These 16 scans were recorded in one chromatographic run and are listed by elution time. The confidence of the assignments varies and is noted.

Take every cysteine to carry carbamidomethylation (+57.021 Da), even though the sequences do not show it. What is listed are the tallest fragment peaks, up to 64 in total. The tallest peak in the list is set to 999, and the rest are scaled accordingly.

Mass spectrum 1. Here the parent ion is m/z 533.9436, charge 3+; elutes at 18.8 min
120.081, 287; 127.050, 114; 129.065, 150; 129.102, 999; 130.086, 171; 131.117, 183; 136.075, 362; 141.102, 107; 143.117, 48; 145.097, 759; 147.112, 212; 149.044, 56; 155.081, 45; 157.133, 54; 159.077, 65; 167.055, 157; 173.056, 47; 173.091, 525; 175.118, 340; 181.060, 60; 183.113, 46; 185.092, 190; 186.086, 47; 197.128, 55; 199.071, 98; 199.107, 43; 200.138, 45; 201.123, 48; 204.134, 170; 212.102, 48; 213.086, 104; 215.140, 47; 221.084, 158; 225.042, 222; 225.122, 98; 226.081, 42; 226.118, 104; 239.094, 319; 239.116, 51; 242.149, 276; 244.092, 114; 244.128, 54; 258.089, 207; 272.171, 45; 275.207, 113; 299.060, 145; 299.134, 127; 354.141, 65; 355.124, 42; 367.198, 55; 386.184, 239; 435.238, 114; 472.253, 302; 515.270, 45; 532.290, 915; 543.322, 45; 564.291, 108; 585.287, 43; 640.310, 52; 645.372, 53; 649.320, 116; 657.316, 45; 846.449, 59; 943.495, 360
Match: TALQQDPSNIPCKK, probability 99%
Labelled peaks:
mz,ion
129.102,y1-H2O
532.290,y4
145.097,a2
173.091,b2
943.495,y8
472.253,y8++
386.184,int(PCK)
147.112,y1
130.086,y1-NH3
299.134,int(PSN)
435.238,y3
275.207,y2
846.449,y7
645.372,y5
657.316,b6
155.081,b2-H2O
585.287,y10-NH3++

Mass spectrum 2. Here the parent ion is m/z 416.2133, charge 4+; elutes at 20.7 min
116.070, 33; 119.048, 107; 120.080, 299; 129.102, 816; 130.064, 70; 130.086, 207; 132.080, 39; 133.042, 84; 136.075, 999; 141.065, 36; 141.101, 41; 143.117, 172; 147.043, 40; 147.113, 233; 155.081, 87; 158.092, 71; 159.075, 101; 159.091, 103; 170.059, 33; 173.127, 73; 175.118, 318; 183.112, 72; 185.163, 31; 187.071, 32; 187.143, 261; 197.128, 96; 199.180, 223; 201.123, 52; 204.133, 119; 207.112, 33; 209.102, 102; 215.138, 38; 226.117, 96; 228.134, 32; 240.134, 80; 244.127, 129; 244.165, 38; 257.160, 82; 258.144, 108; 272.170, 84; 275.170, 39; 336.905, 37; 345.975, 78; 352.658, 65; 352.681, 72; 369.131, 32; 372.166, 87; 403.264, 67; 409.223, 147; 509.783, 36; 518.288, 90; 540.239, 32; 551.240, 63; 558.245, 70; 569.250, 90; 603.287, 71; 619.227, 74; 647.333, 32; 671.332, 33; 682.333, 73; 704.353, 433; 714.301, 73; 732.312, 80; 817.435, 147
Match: YAHCSLILGEDKQK, probability 99%
Labelled peaks:
mz,ion
136.075,Y immonium
129.102,y1-H2O
704.353,y6
147.113,y1
130.086,y1-NH3
817.435,y7
409.223,y7++
258.144,y2-NH3
518.288,y4
372.166,b3
133.042,C(cam) immonium
257.160,y2-H2O
732.312,b6
619.227,b5
714.301,b6-H2O
352.681,y6++
403.264,y3
275.170,y2
207.112,a2
647.333,y5
369.131,int(AHC)

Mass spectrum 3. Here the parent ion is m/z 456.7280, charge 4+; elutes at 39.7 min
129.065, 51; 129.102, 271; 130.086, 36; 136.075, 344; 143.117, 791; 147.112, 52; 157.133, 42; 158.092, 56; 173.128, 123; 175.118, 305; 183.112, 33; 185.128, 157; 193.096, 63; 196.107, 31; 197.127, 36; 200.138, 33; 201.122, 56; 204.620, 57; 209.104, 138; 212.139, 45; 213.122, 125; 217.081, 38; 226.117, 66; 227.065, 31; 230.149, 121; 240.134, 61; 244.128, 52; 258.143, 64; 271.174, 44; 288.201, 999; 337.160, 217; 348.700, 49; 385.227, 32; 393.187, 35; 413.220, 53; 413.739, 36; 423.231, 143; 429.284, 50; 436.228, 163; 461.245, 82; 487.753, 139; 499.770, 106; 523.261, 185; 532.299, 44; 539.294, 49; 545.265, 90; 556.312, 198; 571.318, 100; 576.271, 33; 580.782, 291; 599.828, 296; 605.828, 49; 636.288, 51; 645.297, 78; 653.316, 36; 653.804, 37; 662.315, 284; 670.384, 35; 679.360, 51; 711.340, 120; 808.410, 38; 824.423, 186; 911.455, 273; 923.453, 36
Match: AHQVVEDGYEFFARR, probability 99%
Labelled peaks:
mz,ion
136.075,Y immonium
175.118,y1
580.782,y9++
337.160,b3
523.261,y8++
436.228,b4
209.104,b2
645.297,y10++
158.092,y1-NH3
413.220,y6++
636.288,y10-H2O++
679.360,y5-NH3
348.700,y5++
532.299,y4-NH3
385.227,y3-NH3

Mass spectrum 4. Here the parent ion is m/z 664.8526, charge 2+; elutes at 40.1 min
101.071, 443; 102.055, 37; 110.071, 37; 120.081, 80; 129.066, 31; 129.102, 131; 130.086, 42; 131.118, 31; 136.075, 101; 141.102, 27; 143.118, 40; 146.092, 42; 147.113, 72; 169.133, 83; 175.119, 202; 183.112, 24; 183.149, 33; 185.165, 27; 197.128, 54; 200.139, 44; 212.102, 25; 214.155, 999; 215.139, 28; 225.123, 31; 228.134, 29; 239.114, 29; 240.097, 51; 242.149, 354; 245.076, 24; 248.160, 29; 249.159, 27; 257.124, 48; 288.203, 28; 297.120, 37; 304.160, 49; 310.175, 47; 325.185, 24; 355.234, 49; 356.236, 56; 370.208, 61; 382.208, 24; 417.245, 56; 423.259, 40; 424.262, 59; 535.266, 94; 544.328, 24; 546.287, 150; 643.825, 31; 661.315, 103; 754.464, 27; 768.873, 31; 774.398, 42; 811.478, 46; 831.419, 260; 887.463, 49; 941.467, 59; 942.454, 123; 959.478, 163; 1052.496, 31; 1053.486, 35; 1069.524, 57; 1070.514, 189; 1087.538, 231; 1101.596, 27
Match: QLQEEERQLR, probability 90%
Labelled peaks:
mz,ion
214.155,a2
101.071,a1
242.149,b2
1087.538,y8
175.119,y1
1070.514,y8-NH3
942.454,y7-NH3
370.208,b3
102.055,E immonium
225.123,b2-NH3
288.203,y2

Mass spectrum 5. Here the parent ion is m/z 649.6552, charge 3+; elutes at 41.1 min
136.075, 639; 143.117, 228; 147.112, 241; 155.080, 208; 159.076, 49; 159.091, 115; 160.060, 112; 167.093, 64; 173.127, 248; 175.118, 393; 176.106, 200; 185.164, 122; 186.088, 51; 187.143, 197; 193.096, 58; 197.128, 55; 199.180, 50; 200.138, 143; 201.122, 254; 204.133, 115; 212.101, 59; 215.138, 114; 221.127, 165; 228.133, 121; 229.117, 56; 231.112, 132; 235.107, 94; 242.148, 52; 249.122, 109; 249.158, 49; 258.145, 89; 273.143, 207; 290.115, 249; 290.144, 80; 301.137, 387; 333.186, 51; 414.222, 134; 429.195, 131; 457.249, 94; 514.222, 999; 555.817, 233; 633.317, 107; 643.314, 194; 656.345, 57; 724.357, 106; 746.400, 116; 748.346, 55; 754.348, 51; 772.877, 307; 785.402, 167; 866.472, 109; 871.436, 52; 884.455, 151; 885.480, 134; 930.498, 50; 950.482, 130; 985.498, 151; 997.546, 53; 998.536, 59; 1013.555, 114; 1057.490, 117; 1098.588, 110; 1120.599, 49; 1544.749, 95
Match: FTGPPPDDGIFDEQGKVK, probability 90%
Labelled peaks:
mz,ion
772.877,y14++
147.112,y1
785.402,y7-H2O
221.127,a2
231.112,b2-H2O
950.482,y8
249.122,b2
724.357,y13++
1544.749,y14
1120.599,y10

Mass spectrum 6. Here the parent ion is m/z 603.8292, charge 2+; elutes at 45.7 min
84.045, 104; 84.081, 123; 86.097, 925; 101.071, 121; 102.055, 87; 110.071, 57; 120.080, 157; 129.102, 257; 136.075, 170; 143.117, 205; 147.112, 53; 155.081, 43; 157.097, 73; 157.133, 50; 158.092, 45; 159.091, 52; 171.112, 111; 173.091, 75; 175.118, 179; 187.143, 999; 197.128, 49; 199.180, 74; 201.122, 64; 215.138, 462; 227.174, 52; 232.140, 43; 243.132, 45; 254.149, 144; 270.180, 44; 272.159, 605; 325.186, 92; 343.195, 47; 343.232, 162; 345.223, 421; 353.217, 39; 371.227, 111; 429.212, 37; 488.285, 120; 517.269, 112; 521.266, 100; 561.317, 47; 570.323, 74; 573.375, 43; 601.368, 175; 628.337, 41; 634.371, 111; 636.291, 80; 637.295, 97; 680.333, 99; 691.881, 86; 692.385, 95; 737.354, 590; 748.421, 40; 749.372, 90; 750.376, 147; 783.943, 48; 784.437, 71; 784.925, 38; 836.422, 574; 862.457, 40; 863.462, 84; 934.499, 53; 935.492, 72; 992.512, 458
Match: TLGVVGYGDIGR, probability 99%
Labelled peaks:
mz,ion
187.143,a2
86.097,L/I immonium
272.159,b3
737.354,y7
836.422,y8
215.138,b2
992.512,y10
345.223,y3
129.102,int(GV-CO)
143.117,int(LG-CO)
175.118,y1
136.075,Y immonium
343.232,a4
254.149,b3-H2O
517.269,y5
371.227,b4
171.112,int(LG)
680.333,y6
157.097,int(GV)
935.492,y9
197.128,b2-H2O
158.092,y1-NH3
270.180,int(LGV)
232.140,y2
353.217,b4-H2O

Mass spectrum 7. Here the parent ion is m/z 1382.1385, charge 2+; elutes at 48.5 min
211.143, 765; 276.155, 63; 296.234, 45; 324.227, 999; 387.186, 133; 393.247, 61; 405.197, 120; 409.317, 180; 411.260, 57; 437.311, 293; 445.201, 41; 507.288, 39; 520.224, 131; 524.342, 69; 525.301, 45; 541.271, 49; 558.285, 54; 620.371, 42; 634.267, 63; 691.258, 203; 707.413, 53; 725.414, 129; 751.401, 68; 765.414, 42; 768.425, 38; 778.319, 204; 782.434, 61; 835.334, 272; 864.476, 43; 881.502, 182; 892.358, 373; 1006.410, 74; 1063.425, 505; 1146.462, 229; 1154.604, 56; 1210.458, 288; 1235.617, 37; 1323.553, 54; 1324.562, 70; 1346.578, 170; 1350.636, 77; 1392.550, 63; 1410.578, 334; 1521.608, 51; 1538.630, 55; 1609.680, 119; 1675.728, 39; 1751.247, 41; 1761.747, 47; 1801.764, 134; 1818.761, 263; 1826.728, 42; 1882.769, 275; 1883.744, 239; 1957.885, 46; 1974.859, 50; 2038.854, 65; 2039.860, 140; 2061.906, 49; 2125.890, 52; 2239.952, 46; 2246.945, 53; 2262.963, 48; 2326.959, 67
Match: IPIISNSGVGSEAQSLM(+15.99)GNGGSGNDEEK, probability 99%
Labelled peaks:
mz,ion
324.227,b3
211.143,b2
1063.425,y11
892.358,y9
1410.578,y14
437.311,b4
1210.458,y12
1882.769,y19
835.334,y8
1818.761,y19-CH4SO
1146.462,y12-CH4SO
778.319,y7
881.502,b9
409.317,a4
1346.578,y14-CH4SO
2039.860,y21 M+1
387.186,y3-H2O
520.224,y4
725.414,b7
405.197,y3
1609.680,y16
1006.410,y10
1324.562,y13 M+1
524.342,b5
2326.959,y24
2038.854,y21
276.155,y2
634.267,y5
782.434,b8
411.260,int(PIIS)
1154.604,b12
1538.630,y15
1323.553,y13
707.413,b7-H2O
2125.890,y22
1521.608,y15-NH3
1974.859,y21-CH4SO
2262.963,y24-CH4SO
1761.747,y18-CH4SO
2239.952,y23
296.234,a3
525.301,int(PIISN)
864.476,b9-NH3
765.414,b8-NH3
620.371,b6-H2O

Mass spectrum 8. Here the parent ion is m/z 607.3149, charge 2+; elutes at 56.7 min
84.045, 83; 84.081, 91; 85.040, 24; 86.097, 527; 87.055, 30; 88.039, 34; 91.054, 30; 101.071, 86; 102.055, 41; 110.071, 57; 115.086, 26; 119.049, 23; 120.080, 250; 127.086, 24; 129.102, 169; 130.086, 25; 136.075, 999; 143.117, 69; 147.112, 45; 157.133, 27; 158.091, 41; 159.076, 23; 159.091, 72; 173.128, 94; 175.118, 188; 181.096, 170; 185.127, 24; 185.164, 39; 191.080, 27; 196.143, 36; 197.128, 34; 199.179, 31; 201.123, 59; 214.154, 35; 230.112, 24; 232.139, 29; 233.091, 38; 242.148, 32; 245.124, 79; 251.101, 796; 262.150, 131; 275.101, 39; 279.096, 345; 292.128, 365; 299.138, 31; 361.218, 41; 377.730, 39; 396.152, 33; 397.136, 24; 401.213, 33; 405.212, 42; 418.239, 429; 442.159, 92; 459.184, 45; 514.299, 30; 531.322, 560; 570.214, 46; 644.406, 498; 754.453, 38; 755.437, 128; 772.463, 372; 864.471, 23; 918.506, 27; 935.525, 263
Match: DYYQILGVSR, probability 99%
Labelled peaks:
mz,ion
136.075,Y immonium
251.101,a2
531.322,y5
86.097,L/I immonium
644.406,y6
418.239,y4
772.463,y7
292.128,int(YQ)
279.096,b2
935.525,y8
175.118,y1
262.150,y2
755.437,y7-NH3
442.159,b3
101.071,Q immonium
84.045,Q-NH3 immonium
245.124,y2-NH3
570.214,b4
405.212,int(YQI)
158.091,y1-NH3
361.218,y3
377.730,y7-H2O++
754.453,y7-H2O
214.154,int(QI-CO)
88.039,a1
401.213,y4-NH3
242.148,int(QI)
514.299,y5-NH3
918.506,y8-NH3

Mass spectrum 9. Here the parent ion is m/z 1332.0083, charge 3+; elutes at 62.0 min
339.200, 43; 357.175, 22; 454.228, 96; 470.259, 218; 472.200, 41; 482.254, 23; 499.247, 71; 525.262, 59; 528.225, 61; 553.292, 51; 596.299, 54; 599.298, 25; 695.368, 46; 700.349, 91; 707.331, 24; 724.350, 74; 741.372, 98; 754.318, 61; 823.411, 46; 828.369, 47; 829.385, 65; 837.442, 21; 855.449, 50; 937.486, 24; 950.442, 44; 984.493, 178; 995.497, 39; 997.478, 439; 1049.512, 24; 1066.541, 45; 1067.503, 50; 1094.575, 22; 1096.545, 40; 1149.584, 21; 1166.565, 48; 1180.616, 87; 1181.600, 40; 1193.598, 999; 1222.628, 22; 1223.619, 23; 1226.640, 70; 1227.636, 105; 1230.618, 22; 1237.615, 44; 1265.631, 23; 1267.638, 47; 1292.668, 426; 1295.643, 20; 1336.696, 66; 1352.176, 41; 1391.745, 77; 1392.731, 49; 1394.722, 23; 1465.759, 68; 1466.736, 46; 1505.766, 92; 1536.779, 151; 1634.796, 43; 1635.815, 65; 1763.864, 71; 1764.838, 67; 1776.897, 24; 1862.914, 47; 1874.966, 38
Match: AATPESGKLEPVGVEAPAAVDAAVEENVVPVPAETEPEPK, probability 99%
Labelled peaks:
mz,ion
1193.598,y11
997.478,y9
1292.668,y12
470.259,y4
984.493,b10
1536.779,b16
454.228,int(PAAVD)
1505.766,y14
700.349,y6
1180.616,b12
1391.745,y13
724.350,b8-H2O
499.247,y9++
1763.864,y16
1465.759,b15
1336.696,b14
829.385,y7
528.225,int(PAETE)
525.262,int(PAAVDA)
553.292,int(PVGVEA)
855.449,b9
1862.914,y17
1066.541,b23++
1237.615,b13
339.200,int(PAAV)
1634.796,y15
472.200,int(VEEN)
1096.545,y10
995.497,b21++
1874.966,b20
599.298,y5
482.254,int(PVGVE)
357.175,int(GVEA)
837.442,b9-H2O

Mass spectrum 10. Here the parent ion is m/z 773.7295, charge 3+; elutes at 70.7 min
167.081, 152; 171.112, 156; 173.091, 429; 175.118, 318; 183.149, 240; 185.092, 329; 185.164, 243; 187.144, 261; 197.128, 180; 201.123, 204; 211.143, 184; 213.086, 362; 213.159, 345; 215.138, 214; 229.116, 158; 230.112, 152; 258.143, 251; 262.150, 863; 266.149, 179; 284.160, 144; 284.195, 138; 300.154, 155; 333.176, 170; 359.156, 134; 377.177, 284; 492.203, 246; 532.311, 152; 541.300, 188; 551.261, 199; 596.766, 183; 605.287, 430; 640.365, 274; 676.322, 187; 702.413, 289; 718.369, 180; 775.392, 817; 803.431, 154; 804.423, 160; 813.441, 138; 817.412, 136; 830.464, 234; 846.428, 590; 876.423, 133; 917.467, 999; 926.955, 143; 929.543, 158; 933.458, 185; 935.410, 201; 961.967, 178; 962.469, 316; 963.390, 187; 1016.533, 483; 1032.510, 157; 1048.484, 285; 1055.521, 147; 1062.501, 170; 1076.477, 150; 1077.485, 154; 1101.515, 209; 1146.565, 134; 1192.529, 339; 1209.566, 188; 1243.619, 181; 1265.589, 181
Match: LPSVATELADLFEEKNQASEK, probability 90%
Labelled peaks:
mz,ion
605.287,y10++
173.091,y3-H2O++
962.469,y17++ M+1
258.143,y2-H2O
183.149,a2
1209.566,y10
676.322,y6
933.458,y8
211.143,b2
266.149,int(PSV-H2O)
961.967,y17++
1062.501,y9
804.423,y7
300.154,int(LAD)
284.160,int(PSV)

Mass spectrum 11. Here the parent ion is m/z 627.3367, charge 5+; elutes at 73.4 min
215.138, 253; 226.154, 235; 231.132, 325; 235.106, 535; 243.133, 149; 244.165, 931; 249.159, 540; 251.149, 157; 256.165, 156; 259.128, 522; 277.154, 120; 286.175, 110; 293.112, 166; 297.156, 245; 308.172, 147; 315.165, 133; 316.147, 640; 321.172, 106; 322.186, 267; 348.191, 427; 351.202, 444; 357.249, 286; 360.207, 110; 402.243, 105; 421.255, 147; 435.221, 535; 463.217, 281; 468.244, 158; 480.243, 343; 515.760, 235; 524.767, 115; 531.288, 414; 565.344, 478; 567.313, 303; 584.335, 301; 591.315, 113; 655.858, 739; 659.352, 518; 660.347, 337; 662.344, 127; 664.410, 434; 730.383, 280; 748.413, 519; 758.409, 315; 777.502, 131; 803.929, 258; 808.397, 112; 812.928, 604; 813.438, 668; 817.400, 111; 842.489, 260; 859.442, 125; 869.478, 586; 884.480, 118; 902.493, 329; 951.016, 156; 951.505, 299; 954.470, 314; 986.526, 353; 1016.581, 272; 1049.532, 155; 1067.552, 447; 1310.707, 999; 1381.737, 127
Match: QLKDVYETAIAYLEGKPGSEYLVAHLPK, probability 90%
Labelled peaks:
mz,ion
1310.707,y12
244.165,y2
655.858,y12++
812.928,y15++
869.478,y16++
249.159,int(YL-CO)
235.106,int(AY)
748.413,y14++
565.344,y5
664.410,y6
348.191,int(IAY)
986.526,y18++
480.243,b8-H2O++
567.313,b5-NH3
584.335,b5
951.505,b17-H2O++
357.249,y3
463.217,int(YLEG)
730.383,b6-NH3
322.186,int(AHL)
803.929,y15-H2O++
215.138,int(LE-CO)
297.156,int(EGK-H2O)
226.154,y2-H2O
515.760,b9-H2O++
293.112,int(YE)
468.244,b4-NH3
251.149,int(HL)
951.016,y17++
256.165,int(AIA)
243.133,int(LE)
308.172,int(VAH)
421.255,int(LVAH)
315.165,int(EGK)
777.502,y7
277.154,int(YL)
524.767,b9++
286.175,int(TAI)

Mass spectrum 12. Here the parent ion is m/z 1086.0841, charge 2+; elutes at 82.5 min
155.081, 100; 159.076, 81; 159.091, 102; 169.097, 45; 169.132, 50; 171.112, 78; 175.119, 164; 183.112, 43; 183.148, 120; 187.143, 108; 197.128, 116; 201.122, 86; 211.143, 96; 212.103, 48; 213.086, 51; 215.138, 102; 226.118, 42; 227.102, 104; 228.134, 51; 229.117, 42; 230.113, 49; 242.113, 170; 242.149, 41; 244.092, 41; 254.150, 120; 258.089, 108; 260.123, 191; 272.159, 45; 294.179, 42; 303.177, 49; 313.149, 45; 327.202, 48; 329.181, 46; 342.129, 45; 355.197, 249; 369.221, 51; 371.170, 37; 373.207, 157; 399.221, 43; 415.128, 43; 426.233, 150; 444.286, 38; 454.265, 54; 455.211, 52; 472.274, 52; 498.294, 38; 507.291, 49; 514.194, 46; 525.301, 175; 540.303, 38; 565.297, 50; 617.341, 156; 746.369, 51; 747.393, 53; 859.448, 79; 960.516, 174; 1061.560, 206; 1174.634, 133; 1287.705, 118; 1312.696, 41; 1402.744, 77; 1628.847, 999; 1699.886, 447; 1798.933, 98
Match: TGTLVAPEDLLTTLETNVAGR, probability 99%
Labelled peaks:
mz,ion
1628.847,y15
1699.886,y16
355.197,b4-H2O
1061.560,y10
260.123,b3
525.301,b6-H2O
960.516,y9
242.113,b3-H2O
175.119,y1
373.207,b4
617.341,y6
1174.634,y11
254.150,int(GTL-H2O)
1287.705,y12
197.128,int(TL-H2O)
187.143,int(TL-CO)
227.102,int(PE)
215.138,int(TL)
1798.933,y17
201.122,int(DL-CO)
159.076,b2
859.448,y8
171.112,int(VA)
1402.744,y13
454.265,b5-H2O
472.274,b5
455.211,int(PEDL)
228.134,int(VAG)
746.369,y7
303.177,y3
342.129,int(PED)
272.159,int(GTL)
169.097,int(AP)
229.117,int(DL)
1312.696,b13

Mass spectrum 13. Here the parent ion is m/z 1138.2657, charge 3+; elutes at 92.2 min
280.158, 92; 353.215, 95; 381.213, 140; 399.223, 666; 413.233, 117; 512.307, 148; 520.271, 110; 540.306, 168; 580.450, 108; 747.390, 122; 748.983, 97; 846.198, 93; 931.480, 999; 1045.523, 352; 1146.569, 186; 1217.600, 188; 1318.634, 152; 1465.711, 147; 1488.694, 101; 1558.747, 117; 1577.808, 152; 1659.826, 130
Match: ELGVIPIITDPLDGGLSSGIFTATNPSGGIAGSTGK, probability 90%
Labelled peaks:
mz,ion
931.480,y11
399.223,b4
1045.523,y12
1217.600,y14
1146.569,y13
1318.634,y15
512.307,b5
1465.711,y16
381.213,b4-H2O
747.390,y9
520.271,y6

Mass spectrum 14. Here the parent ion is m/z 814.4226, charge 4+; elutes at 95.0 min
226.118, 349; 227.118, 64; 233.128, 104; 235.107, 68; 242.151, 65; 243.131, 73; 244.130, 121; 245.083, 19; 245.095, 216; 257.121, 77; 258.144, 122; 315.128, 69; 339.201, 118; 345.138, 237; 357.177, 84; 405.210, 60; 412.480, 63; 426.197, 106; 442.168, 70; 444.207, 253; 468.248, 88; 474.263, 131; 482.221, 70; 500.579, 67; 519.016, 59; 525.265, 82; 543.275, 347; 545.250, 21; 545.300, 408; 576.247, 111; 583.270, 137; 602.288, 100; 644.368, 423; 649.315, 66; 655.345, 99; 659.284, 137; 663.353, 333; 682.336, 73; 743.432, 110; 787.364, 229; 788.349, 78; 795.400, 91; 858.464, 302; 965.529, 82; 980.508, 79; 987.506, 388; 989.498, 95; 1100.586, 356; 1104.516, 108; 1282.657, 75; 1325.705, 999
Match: VTGADVPM(+15.99)PYATVLENAALPQLEDVVAAVER, probability 90%
Labelled peaks:
mz,ion
1325.705,y12
644.368,y6
545.300,y5
987.506,y9
1100.586,y10
226.118,int(PQ)
543.275,b6
663.353,y12++
858.464,y8
444.207,b5
345.138,int(TGAD)
787.364,b8
245.095,int(PM(+15.99))
583.270,int(PQLED)
474.263,y4
258.144,b3
339.201,int(LPQ)
576.247,int(PM(+15.99)PYA)
743.432,y7
426.197,b5-H2O
357.177,int(LEN)
525.265,b6-H2O
257.121,int(NAA)
243.131,int(LE)
682.336,int(PQLEDV)
315.128,int(ENA)
235.107,int(YA)
242.151,int(QL)
227.118,int(PQ) M+1

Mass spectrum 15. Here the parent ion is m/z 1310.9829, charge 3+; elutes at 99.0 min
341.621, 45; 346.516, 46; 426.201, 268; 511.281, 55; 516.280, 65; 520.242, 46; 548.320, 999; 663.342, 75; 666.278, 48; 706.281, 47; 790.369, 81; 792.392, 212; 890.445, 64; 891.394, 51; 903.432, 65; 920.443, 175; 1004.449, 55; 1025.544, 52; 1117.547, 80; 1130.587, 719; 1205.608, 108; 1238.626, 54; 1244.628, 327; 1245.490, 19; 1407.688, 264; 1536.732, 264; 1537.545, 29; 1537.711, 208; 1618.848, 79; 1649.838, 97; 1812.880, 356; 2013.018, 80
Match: IATFDDVQNLSSLGESLQTVYLEYNPLQEDPLYR, probability 90%
Labelled peaks:
mz,ion
548.320,y4
1130.587,y9
1812.880,y14
1244.628,y10
1536.732,y12
1407.688,y11
792.392,y6
920.443,y7
1649.838,y13
1117.547,b10
2013.018,y16
663.342,y5
903.432,y7-NH3
1004.449,b9
520.242,int(LEYN)

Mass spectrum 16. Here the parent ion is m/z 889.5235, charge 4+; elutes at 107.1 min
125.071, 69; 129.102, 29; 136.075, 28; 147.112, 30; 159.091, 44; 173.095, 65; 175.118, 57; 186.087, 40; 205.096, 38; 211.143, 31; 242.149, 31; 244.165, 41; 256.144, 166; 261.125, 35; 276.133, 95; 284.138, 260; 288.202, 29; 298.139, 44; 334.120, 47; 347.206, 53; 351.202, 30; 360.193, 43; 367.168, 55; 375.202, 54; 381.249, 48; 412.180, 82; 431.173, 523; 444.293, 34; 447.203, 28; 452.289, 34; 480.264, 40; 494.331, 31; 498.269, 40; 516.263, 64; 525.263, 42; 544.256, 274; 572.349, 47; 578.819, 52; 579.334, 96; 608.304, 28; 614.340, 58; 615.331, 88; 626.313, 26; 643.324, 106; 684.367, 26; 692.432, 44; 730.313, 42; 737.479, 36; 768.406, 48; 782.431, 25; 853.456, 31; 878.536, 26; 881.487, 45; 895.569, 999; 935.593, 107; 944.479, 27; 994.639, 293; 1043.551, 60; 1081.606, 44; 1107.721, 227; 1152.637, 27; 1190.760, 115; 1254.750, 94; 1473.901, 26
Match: FGAVPVSNTAVLAASVALGLAGALADLAVPTPALVLPK, probability 60%
Labelled peaks:
mz,ion
935.593,y9
276.133,b3
1043.551,b11
375.202,b4
347.206,a4
244.165,y2
205.096,b2
147.112,y1
129.102,y1-H2O
944.479,b10

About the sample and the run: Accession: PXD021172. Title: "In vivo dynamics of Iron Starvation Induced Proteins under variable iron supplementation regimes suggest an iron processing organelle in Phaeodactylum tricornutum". The sample was prepared from Phaeodactylum tricornutum. Proteins were cut into peptides with trypsin. Spectra were acquired on Q Exactive Plus.